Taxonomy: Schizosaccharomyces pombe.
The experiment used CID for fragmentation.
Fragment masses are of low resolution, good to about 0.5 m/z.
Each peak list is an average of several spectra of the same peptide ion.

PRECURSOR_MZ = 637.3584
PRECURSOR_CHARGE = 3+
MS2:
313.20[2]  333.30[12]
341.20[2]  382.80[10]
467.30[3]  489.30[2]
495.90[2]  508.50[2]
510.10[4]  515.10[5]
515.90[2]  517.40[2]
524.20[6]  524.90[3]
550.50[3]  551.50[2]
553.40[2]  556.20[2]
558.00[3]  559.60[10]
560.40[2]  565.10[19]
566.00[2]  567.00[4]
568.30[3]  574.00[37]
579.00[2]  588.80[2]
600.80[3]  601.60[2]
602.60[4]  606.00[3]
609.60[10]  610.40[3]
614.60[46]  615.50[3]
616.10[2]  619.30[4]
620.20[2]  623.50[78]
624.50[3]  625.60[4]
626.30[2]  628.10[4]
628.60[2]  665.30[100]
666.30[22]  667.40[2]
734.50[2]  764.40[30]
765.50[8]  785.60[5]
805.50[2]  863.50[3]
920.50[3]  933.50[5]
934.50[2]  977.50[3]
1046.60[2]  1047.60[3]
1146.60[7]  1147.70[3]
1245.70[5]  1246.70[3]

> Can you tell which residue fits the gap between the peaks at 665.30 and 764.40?
Spacing 99.10 -> valine (V), residue mass 99.07.

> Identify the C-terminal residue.
H (histidine).

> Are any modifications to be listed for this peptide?
Nope.

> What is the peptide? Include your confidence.
LLGHVTIAQGGVVPNINAH 0.99

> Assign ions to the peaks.
333.30  y6 2+
382.80  y7 2+
467.30  b9 2+
489.30  y10 2+
495.90  b10 2+
524.20  b11 2+
553.40  y11 2+
565.10  b12-H2O 2+ or b12-NH3 2+
568.30  y5
574.00  b12 2+
588.80  y12 2+
614.60  b13-H2O 2+
623.50  b13 2+
665.30  y6
666.30  y6 isotope
764.40  y7
765.50  y7 isotope
785.60  b16 2+
805.50  b8
863.50  y8
920.50  y9
933.50  b9
934.50  b9 isotope
977.50  y10
1047.60  b11
1146.60  b12
1147.70  b12 isotope
1245.70  b13
1246.70  b13 isotope

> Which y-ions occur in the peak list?
y5, y6, y7, y8, y9, y10, y11 and y12.